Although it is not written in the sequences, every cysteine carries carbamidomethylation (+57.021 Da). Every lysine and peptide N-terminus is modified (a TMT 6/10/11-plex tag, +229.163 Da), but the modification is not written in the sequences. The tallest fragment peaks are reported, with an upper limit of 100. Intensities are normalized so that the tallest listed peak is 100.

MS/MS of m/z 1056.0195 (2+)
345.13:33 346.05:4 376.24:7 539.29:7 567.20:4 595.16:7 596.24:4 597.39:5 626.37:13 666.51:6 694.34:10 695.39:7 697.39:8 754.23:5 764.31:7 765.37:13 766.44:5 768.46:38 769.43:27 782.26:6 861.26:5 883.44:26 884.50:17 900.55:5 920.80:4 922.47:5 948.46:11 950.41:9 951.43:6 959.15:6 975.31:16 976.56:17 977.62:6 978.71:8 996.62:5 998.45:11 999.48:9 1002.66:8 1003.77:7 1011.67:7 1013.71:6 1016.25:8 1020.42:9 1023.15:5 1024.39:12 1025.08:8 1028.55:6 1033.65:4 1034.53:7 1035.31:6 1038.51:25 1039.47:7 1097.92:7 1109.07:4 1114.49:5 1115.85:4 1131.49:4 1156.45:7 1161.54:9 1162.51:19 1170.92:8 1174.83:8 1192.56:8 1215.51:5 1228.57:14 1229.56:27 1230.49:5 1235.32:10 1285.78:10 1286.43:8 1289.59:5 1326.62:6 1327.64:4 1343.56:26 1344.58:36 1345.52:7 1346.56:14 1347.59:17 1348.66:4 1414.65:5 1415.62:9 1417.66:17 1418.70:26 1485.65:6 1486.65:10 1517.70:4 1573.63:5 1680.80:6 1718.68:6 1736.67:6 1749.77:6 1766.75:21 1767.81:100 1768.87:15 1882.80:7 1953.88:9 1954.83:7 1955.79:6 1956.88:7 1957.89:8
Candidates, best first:
  N[Deamidated]SYVAGQYDDAASYK, 98%
Modified residues: deamidation on N1; Elemental formula: C88[13C]8H141N19[15N]2O32; Theoretical neutral mass: 2110.0261 Da; Precursor mass error: -0.8 ppm; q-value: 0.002; Precursor neutral mass: 2110.024 Da; Residues whose order the peaks leave open: S2-Y3
Labelled peaks:
768.46	y5
345.13	b1
1343.56	b10
883.44	y6
1766.75	y14
1417.66	y11
884.50	y6 M+1
1228.57	b9
1346.56	y10
765.37	b5
626.37	y3
998.45	y7
694.34	b4
950.41	b7
1161.54	y8
999.48	y7 M+1
697.39	y4
539.29	y2
376.24	y1
595.16	b3
1749.77	y14-NH3
1326.62	b10-NH3
1718.68	b14-NH3
951.43	b7 M+1
1485.65	b12
1414.65	b11
922.47	a7
766.44	b5 M+1
1289.59	y9
567.20	a3
1327.64	b10-NH3 M+1

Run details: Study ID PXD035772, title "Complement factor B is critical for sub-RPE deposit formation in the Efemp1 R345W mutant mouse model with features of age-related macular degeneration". The analysed material came from Mus musculus. Enzyme: trypsin. Peptides were fragmented with CID and the spectra were recorded on Orbitrap Fusion Lumos. The fragment scans are low resolution (about ±0.5 m/z).